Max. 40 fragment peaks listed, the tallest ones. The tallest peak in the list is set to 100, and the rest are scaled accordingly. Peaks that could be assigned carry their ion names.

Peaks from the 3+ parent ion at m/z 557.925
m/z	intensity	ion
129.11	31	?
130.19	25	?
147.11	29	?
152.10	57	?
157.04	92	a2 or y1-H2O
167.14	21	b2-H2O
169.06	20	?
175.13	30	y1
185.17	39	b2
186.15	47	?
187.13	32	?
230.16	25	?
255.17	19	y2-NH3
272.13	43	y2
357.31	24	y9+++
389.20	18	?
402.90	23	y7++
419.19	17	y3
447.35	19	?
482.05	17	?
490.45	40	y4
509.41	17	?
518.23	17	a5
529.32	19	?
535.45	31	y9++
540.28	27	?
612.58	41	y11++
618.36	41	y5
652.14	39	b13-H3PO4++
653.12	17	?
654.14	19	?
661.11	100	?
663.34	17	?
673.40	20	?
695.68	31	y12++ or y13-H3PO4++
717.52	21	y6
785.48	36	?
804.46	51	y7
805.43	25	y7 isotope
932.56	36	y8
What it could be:
  SPPS(+79.97)PGHQSVQAFPR	high
  S(+79.97)PPSPGHQSVQAFPR	very low
Modified residues: phosphorylation on S4; Molecular formula: C70H107N22O24P; Matched intensity: 53%; Backbone bonds with an ion: 11 of 14; Species: Mus musculus

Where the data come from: The sample comes from Mus musculus. The instrument was Orbitrap Fusion Lumos. MS2 resolution: low (0.5 m/z tolerance).